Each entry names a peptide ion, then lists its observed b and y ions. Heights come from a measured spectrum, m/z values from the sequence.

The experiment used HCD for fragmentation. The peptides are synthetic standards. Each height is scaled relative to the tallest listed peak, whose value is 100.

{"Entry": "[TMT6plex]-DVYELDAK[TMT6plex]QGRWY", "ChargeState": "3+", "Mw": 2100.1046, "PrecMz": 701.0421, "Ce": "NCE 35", "masses": [1365.748,1252.664,1137.637,1035.520,964.482,878.965,849.456,829.430,789.432,760.922,747.899,736.371,709.342,696.892,683.377,626.835,607.329,581.283,569.322,533.803,524.262,444.266,368.160,345.197,182.081], "heights": [2,2,3,2,43,8,5,5,8,6,5,35,9,15,19,3,24,6,100,2,3,33,8,50,8], "ion": ["y9","y8","y7","b7","b6","y12(2+)","b5","y11(2+)","b10(2+)","b9(2+)","y10(2+)","b4","y5","b8(2+)","y9(2+)","y8(2+)","b3","y4","y7(2+)","y6(2+)","y3","b2","y2","b1","y1"]}

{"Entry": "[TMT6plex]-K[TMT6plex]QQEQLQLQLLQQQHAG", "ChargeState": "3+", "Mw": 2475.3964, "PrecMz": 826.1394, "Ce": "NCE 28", "masses": [1097.141,1033.112,969.083,945.495,905.054,894.479,848.512,817.436,791.969,781.395,727.940,671.398,668.311,607.369,550.827,540.253,486.798,422.276,412.194,284.135], "heights": [23,21,27,10,57,13,80,19,100,22,47,84,15,36,28,13,19,8,10,53], "ion": ["b14(2+)","b13(2+)","b12(2+)","y16(2+)","b11(2+)","y8","b10(2+)","y14(2+)","b9(2+)","y7","b8(2+)","b7(2+)","y6","b6(2+)","b5(2+)","y5","b4(2+)","b3(2+)","y4","y3"]}

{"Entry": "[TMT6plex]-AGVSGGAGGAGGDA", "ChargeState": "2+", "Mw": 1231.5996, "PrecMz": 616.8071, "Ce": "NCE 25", "masses": [1028.532,971.511,914.489,843.452,786.431,776.317,729.409,689.285,658.372,601.351,575.242,544.329,504.205,457.297,447.183,390.162,319.125,301.207,262.103,205.082], "heights": [21,34,100,66,56,4,90,5,26,14,6,21,29,46,18,19,51,4,15,41], "ion": ["b12","b11","b10","b9","b8","y11","b7","y10","b6","b5","y8","b4","y7","b3","y6","y5","y4","b1","y3","y2"]}

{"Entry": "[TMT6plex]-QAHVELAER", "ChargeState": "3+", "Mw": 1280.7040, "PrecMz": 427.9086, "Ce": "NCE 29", "masses": [924.490,716.394,665.393,617.325,566.325,554.303,489.782,488.283,454.264,429.266,427.230,397.722,375.199,358.701,358.229,333.200,304.162,283.666,175.119], "heights": [1,38,1,80,49,3,4,42,9,48,3,32,16,1,9,19,2,100,18], "ion": ["y8","y6","b4","y5","b3","b8(2+)","b7(2+)","y4","b6(2+)","b2","y7(2+)","b5(2+)","y3","y6(2+)","b1","b4(2+)","y2","b3(2+)","y1"]}

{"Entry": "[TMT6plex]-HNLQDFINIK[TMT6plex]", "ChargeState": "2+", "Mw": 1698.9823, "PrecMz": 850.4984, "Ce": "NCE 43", "masses": [1211.637,1106.641,1097.594,984.510,978.582,863.555,837.442,722.415,716.487,603.403,594.356,489.360,481.272,419.224,376.276,367.229], "heights": [11,5,4,24,8,17,92,30,12,42,34,39,100,17,98,83], "ion": ["b8","y7","b7","b6","y6","y5","b5","b4","y4","y3","b3","y2","b2","b5(2+)","y1","b1"]}

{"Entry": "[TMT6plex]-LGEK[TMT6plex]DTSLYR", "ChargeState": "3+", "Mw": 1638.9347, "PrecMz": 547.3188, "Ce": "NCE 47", "masses": [754.373,733.419,649.351,639.346,595.345,556.319,551.829,538.298,529.318,501.305,451.266,443.792,400.276,343.254,338.182,175.119], "heights": [6,4,4,51,21,4,12,11,19,49,8,11,15,22,13,100], "ion": ["y6","b9(2+)","y9(2+)","y5","b7(2+)","y7(2+)","b6(2+)","y4","b3","b5(2+)","y3","b4(2+)","b2","b1","y2","y1"]}

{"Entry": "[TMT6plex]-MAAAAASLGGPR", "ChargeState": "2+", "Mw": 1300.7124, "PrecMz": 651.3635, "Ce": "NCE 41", "masses": [1030.555,973.534,941.516,870.479,803.428,799.442,728.405,716.396,657.368,645.359,586.331,574.322,503.285,499.299,432.248,386.215,361.211,329.193,272.172,175.119], "heights": [5,7,52,31,37,23,16,42,13,52,8,53,48,9,52,16,70,13,15,100], "ion": ["b10","b9","y11","y10","b7","y9","y8","b6","y7","b5","y6","b4","b3","y5","b2","y4","b1","y3","y2","y1"]}

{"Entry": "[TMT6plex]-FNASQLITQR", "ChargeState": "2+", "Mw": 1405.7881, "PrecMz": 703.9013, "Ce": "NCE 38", "masses": [1104.625,1030.564,1003.577,916.521,890.493,845.484,777.409,758.452,649.351,630.393,562.319,517.309,491.282,423.246,404.225,377.239,303.178,175.119], "heights": [5,32,19,16,60,18,85,8,29,10,34,12,40,2,24,47,17,100], "ion": ["b8","y9","b7","y8","b6","y7","b5","y6","b4","y5","b3","y4","b2","y7(2+)","y3","b1","y2","y1"]}

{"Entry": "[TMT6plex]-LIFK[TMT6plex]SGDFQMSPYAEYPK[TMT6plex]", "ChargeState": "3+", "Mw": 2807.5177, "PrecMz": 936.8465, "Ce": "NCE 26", "masses": [1168.605,1096.588,1087.074,1022.553,987.034,905.502,856.976,836.472,813.460,765.434,747.940,636.392,610.376,548.797,473.328,343.254], "heights": [20,30,20,20,20,10,100,10,50,10,30,20,60,20,60,10], "ion": ["b16(2+)","y7","b15(2+)","b14(2+)","b13(2+)","b12(2+)","b11(2+)","y5","b10(2+)","y4","b9(2+)","y3","b7(2+)","y7(2+)","y2","b1"]}

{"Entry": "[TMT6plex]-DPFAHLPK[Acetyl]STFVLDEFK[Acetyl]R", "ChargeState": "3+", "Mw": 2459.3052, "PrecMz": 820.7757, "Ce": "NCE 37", "masses": [1550.821,1453.769,1283.663,1196.631,1095.583,948.515,910.498,849.446,797.414,775.914,736.362,660.355,621.336,589.318,492.293,455.753,442.250,399.211,345.197,175.119], "heights": [26,6,27,9,14,13,20,19,53,7,13,100,27,22,7,9,6,46,24,12], "ion": ["y12","y11","y10","y9","y8","y7","b6","y6","b5","y12(2+)","y5","b4","y4","b3","y3","b6(2+)","b2","b5(2+)","b1","y1"]}

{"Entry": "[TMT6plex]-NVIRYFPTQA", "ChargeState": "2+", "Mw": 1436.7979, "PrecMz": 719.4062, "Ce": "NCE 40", "masses": [1220.699,1094.599,1022.598,882.447,875.530,712.467,674.882,610.853,563.282,560.329,556.366,511.803,443.282,438.269,416.214,344.213,319.161,218.114], "heights": [5,15,10,8,8,15,18,15,15,18,51,30,100,20,51,75,18,38], "ion": ["b8","y9","b6","y7","b5","b4","b9(2+)","b8(2+)","y5","b7(2+)","b3","b6(2+)","b2","b5(2+)","y4","b1","y3","y2"]}